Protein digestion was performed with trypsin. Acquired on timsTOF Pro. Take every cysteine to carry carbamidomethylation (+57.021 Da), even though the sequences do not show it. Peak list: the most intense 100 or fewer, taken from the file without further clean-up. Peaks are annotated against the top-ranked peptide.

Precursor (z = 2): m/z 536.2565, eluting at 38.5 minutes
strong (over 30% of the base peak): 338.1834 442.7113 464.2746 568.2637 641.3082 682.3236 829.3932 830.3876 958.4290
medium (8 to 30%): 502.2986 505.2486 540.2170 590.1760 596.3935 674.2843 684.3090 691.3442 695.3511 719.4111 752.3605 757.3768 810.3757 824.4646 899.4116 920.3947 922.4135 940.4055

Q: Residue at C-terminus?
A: Arginine, written R.

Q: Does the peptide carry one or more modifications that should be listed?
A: No.

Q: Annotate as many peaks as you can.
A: 338.1834 y2 | 568.2637 y4 | 682.3236 y5 | 829.3932 y6 | 958.4290 y7 | 940.4055 y7-18

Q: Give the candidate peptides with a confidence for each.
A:
1) LEFNTEYR | almost certain

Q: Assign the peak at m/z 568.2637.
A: The ion observed at m/z 568.2637 is y4. It represents the last 4 residues (TEYR), charge 1+.